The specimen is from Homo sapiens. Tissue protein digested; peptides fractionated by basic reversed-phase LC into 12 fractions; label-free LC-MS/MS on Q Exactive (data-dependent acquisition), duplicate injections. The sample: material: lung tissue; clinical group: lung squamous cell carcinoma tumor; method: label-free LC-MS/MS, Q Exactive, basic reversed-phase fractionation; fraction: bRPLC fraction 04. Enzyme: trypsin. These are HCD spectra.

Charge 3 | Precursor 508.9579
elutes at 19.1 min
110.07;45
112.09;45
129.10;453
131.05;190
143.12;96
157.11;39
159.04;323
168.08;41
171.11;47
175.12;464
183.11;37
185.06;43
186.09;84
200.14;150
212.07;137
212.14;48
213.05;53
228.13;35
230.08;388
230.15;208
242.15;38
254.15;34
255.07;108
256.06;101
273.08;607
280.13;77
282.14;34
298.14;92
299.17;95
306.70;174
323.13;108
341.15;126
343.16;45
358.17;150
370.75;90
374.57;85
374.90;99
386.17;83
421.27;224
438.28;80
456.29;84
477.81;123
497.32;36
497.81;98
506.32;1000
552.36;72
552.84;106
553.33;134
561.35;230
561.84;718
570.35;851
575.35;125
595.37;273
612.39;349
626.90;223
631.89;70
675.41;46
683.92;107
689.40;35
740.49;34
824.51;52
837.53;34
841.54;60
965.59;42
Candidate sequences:
* [Carbamyl]-DNIQGITKPAIRR: 99%
Modified residues: carbamylation on the N-terminus; Monoisotopic mass: 1523.8532 Da; Precursor error: -0.9 ppm; Explained intensity: 75%; Backbone bonds with an ion: 9 of 12; From protein: Histone H4 (H4C1, P62805); Residues: 25-37; Measured neutral mass: 1523.852 Da
Interpreted peaks: 175.12 (y1), 612.39 (y5), 306.70 (y5++), 740.49 (y6), 370.75 (y6++), 841.54 (y7), 421.27 (y7++), 477.81 (y8++), 506.32 (y9++), 570.35 (y10++), 626.90 (y11++), 683.92 (y12++), 159.04 (b1), 273.08 (b2), 386.17 (b3), 157.11 (y1-H2O), 595.37 (y5-NH3), 824.51 (y7-NH3), 497.32 (y9-H2O++), 497.81 (y9-NH3++), 561.35 (y10-H2O++), 561.84 (y10-NH3++), 675.41 (y12-NH3++), 255.07 (b2-H2O), 256.06 (b2-NH3), 131.05 (a1), 358.17 (a3), 143.12 (GI-CO internal), 171.11 (GI internal), 186.09 (QG internal), 200.14 (NI-CO internal), 212.14 (TK-H2O internal), 228.13 (NI internal), 230.15 (TK internal), 242.15 (IQ internal), 299.17 (IQG internal), 438.28 (PAIR internal), 112.09 (immonium R-NH3)